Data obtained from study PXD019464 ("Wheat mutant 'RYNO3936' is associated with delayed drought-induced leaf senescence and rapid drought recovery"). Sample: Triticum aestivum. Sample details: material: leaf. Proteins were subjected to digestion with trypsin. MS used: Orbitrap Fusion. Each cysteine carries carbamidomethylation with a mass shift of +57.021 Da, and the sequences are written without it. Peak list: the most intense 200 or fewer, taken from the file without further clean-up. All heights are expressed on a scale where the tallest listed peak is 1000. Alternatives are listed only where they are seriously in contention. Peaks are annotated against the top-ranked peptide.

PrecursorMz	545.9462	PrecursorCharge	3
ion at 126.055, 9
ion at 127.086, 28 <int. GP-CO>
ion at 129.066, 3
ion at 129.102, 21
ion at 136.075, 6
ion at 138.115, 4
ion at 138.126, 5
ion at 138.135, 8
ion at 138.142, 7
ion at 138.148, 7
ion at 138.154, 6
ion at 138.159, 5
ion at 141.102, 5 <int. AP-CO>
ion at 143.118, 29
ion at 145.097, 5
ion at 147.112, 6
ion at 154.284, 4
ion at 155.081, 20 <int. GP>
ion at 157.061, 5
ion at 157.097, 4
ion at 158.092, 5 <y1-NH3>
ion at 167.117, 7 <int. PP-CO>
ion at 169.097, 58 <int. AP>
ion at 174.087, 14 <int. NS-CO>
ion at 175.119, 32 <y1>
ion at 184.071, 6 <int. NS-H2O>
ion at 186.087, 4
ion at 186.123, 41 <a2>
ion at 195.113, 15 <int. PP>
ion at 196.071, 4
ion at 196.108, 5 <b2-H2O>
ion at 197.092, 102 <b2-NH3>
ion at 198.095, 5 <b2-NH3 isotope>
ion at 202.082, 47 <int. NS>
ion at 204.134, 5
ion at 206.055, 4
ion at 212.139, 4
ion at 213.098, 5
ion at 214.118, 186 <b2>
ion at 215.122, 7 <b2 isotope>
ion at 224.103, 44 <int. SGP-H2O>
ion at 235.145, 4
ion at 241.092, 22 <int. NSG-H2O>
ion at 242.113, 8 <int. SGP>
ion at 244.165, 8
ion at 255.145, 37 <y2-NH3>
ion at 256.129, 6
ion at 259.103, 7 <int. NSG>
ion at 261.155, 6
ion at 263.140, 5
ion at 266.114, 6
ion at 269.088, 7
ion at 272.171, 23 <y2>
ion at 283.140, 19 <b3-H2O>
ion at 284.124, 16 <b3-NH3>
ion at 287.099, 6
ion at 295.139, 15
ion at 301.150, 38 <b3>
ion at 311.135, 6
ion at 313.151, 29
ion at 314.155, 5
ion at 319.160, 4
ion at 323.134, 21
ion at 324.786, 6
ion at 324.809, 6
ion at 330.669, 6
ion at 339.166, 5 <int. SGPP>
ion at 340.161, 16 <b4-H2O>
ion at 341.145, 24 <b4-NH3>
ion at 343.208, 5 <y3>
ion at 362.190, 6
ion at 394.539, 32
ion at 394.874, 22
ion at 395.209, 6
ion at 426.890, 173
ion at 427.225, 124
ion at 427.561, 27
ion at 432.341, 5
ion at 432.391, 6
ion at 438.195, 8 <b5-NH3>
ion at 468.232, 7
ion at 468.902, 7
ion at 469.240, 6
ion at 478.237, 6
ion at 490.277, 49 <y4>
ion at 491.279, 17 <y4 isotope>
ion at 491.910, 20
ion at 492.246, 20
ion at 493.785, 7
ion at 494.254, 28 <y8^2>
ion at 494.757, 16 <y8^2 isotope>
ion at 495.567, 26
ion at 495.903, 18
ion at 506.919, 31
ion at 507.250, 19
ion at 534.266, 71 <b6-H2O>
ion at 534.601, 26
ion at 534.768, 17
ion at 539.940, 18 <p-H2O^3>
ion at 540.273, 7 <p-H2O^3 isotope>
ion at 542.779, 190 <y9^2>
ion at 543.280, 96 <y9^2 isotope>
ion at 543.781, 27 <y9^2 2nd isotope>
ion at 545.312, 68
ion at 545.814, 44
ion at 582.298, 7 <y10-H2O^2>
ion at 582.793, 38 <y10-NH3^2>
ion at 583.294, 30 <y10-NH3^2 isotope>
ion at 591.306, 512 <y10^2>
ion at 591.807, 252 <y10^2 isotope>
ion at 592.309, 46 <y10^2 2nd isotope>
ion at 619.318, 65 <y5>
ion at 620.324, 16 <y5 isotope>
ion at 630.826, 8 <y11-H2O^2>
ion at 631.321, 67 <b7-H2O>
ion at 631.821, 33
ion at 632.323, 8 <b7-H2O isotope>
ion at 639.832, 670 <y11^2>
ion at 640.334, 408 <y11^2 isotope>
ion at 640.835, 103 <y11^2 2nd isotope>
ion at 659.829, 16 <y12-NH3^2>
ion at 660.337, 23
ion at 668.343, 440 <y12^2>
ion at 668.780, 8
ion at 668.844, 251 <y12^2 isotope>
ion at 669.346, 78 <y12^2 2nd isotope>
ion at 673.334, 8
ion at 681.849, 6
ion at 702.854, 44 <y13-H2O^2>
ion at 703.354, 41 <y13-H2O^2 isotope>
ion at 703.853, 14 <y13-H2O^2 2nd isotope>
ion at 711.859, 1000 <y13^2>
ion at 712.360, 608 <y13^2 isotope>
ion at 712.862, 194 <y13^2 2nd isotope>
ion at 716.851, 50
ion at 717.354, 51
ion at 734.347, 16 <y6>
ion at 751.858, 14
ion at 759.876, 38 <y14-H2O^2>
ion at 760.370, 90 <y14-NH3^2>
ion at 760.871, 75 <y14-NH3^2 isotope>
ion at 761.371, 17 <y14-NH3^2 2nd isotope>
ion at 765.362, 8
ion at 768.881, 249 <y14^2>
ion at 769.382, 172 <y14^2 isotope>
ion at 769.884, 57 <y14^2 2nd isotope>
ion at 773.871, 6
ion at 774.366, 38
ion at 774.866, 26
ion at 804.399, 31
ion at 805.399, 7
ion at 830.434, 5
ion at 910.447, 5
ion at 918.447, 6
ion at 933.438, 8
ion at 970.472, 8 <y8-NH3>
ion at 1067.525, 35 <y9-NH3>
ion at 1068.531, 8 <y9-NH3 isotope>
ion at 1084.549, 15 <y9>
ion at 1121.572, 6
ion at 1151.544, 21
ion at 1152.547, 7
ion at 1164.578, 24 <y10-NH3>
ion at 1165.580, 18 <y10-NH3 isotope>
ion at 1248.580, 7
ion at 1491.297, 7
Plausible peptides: {"VNSGPPPPRDEFAPR": "99%"}
Modified residues: none; Chemical formula: C72H110N22O22; Precursor mass error: +0.2 ppm; Bond coverage: 13 of 14; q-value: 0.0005; Order taken from the database: P8-R9